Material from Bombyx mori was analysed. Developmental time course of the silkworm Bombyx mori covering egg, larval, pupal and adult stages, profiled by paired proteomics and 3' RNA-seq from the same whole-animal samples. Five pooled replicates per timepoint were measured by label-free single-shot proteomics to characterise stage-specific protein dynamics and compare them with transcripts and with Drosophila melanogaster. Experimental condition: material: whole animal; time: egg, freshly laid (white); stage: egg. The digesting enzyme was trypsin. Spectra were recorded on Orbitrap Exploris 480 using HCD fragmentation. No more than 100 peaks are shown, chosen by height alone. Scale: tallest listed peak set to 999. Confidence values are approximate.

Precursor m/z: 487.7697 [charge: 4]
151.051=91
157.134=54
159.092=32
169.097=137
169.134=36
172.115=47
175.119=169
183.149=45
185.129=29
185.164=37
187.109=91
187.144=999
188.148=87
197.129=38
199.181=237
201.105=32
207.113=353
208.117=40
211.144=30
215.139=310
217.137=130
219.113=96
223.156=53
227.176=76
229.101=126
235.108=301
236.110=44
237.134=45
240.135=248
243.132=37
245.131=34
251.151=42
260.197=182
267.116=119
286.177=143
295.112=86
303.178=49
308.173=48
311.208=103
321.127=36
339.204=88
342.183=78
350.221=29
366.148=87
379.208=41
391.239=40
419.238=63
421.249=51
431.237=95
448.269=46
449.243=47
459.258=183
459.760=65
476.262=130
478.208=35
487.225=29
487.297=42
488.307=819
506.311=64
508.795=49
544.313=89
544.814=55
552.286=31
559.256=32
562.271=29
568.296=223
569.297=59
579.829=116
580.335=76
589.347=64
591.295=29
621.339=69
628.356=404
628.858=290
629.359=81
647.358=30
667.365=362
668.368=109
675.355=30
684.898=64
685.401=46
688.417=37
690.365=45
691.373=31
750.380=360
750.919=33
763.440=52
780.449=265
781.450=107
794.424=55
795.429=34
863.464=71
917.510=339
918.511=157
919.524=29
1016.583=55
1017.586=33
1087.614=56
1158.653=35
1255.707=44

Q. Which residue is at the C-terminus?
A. That is arginine (R).

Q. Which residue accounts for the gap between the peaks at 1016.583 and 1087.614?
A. The residue matching the gap of 71.031 is alanine (A), residue mass 71.037.

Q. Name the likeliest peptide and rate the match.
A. TLAYMLPAAVHIVHQQR
ID confidence: 0.99

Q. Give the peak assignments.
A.
187.144,a2
628.356,y11 2+
667.365,y5
207.113,int(AY-CO)
917.510,y7
215.139,b2
235.108,int(AY)
628.858,y11 2+ isotope
780.449,y6
240.135,int(PAA)
568.296,y4
459.258,y7 2+
175.119,y1
918.511,y7 isotope
286.177,b3
169.097,int(PA)
217.137,int(ML-CO)
476.262,int(PAAVH)
267.116,int(YM-CO)
579.829,y10 2+
668.368,y5 isotope
781.450,y6 isotope
431.237,y3
544.313,y9 2+
339.204,int(PAAV)
188.148,a2 isotope
366.148,int(AYM)
295.112,int(YM)
629.359,y11 2+ 2nd isotope
342.183,int(MLP)
580.335,y10 2+ isotope
459.760,y7 2+ isotope
589.347,int(PAAVHI)
684.898,y12 2+
419.238,y11 3+
569.297,y4 isotope
1087.614,y9
1016.583,y8
544.814,y9 2+ isotope
157.134,int(LA-CO)
223.156,int(HI-CO)
421.249,a4
303.178,y2
508.795,y8 2+
308.173,int(AVH)
449.243,b4
685.401,y12 2+ isotope
183.149,int(LP-CO)
237.134,int(VH)
1255.707,y11
236.110,int(AY) isotope
251.151,int(HI)
379.208,int(AAVH)
208.117,int(AY-CO) isotope
197.129,b2-H2O
1158.653,y10
245.131,int(ML)
1017.586,y8 isotope
211.144,int(LP)
675.355,b6-H2O
562.271,b5-H2O
350.221,int(VHI)
185.129,int(LA)

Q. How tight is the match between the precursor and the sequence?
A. Calculation gives m/z 487.7701, hence an error of -0.8 ppm.